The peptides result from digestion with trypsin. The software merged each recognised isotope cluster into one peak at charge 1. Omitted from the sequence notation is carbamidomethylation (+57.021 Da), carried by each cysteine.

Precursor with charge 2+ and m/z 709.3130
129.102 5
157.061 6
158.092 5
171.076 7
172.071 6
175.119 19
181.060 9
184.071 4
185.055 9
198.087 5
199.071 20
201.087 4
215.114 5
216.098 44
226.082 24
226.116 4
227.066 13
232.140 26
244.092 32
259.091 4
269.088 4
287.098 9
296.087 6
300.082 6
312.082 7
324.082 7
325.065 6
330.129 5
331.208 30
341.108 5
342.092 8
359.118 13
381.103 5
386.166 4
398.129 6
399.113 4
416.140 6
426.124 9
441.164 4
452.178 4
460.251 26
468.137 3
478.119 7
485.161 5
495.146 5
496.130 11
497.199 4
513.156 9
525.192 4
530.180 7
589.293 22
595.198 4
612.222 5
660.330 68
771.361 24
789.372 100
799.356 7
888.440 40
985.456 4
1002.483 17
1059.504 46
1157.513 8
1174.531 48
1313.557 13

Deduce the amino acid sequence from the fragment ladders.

Precursor: m/z 709.3130; charge: 2+; neutral mass: 1416.611 Da.

The y series goes from the C-terminus, and its starting value is water plus a proton (19.018):
y1 175.119: +156.101 = R
y2 232.140: +57.021 = G
y3 331.208: +99.068 = V
y4 460.251: +129.043 = E
y5 589.293: +129.042 = E
y6 660.330: +71.037 = A
y7 789.372: +129.042 = E
y8 888.440: +99.068 = V
y9 1002.483: +114.043 = N
y10 1059.504: +57.021 = G
y11 1174.531: +115.027 = a mass that would fit D
Subtract the last y ion from the whole peptide (MH+): 243.09 = a gap that could be D + Q, or E + N, or G + W

b ladder (N-terminus first), start = proton (1.007):
b2 244.092: +243.085 = a gap that could be D + Q, or E + N, or G + W
b3 359.118: +115.026 = a mass that would fit D
b4 416.140: +57.022 = G
b5 530.180: +114.040 = N

The steps fix [243.085][115.026]GNVEAEEVGR, where a mass stands for residues that they leave open.

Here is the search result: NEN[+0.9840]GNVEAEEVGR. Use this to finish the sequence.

Gap 243.085 -> NE (243.086)
Gap 115.026 -> N[+0.9840] (115.027)
Its calculated mass is 1416.612 Da, and the precursor gives 1416.611.

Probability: 99%
Annotated peaks: 158.092 [y1-17], 172.071 [int GN], 175.119 [y1], 201.087 [int EA], 215.114 [y2-17], 216.098 [a2], 226.082 [b2-18], 227.066 [b2-17], 232.140 [y2], 244.092 [b2], 259.091 [int EE], 287.098 [int N[+0.9840]GN], 330.129 [int EAE], 331.208 [y3], 341.108 [b3-18], 342.092 [b3-17], 359.118 [b3], 386.166 [int N[+0.9840]GNV], 398.129 [b4-18], 399.113 [b4-17], 416.140 [b4], 460.251 [y4], 513.156 [b5-17], 530.180 [b5], 589.293 [y5], 612.222 [b6-17], 660.330 [y6], 771.361 [y7-18], 789.372 [y7], 888.440 [y8], 985.456 [y9-17], 1002.483 [y9], 1059.504 [y10], 1157.513 [y11-17], 1174.531 [y11]